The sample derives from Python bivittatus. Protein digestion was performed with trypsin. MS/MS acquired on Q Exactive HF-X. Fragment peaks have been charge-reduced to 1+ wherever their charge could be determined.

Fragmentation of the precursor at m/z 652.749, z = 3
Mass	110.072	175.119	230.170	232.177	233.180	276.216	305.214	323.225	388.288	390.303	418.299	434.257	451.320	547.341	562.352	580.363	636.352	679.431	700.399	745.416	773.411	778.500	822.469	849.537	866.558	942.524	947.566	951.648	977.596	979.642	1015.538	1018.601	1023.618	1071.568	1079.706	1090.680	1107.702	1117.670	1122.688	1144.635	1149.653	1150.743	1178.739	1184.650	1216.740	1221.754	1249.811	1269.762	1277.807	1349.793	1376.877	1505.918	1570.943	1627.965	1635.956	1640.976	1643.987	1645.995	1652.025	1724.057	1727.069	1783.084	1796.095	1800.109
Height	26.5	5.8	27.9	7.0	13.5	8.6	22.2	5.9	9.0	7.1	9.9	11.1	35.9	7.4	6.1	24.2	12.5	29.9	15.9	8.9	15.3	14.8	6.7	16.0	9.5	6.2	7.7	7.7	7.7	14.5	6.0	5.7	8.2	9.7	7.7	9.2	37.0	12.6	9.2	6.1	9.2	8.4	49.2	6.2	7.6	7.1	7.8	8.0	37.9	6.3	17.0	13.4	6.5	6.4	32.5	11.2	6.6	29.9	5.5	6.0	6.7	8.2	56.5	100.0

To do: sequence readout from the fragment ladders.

The precursor m/z of 652.749 at charge 3+ translates to a neutral mass of 1955.225 Da.

Beginning at water plus a proton (19.018), read the y ions from the C-terminus:
y1 451.320: +432.302 = K(+304.21)
y2 580.363: +129.043 = E
y3 679.431: +99.068 = V
y4 778.500: +99.069 = V
y5 849.537: +71.037 = A
y6 977.596: +128.059 = Q
y7 1090.680: +113.084 = L/I
From the last y ion to the whole peptide (MH+): 865.55 = tentatively E + K(+304.21), after taking off the terminal +304.21, order unknown

The b ladder begins at 1.007 (a proton) and is read from the N-terminus:
b1 434.257: +433.250 = E with the terminal +304.21
b2 866.558: +432.301 = K(+304.21)
b3 979.642: +113.084 = L/I
b4 1107.702: +128.060 = Q
b5 1178.739: +71.037 = A
b6 1277.807: +99.068 = V
b7 1376.877: +99.070 = V
b8 1505.918: +129.041 = E
What remains between the final b ion and the whole peptide (MH+, less water)? 432.30 = K(+304.21)

With a calculated mass of 1955.224 Da, (tmtpro)-EK(tmtpro)LQAVVEK(tmtpro) is the matched peptide. Telling L from I takes more than these masses.

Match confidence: 99%
Labelled peaks:
305.214 tag ion
434.257 b1
451.320 y1
562.352 y2-H2O
580.363 y2
679.431 y3
778.500 y4
849.537 y5
866.558 b2
951.648 a3
977.596 y6
979.642 b3
1079.706 a4
1090.680 y7
1107.702 b4
1150.743 a5
1178.739 b5
1249.811 a6
1277.807 b6
1376.877 b7
1505.918 b8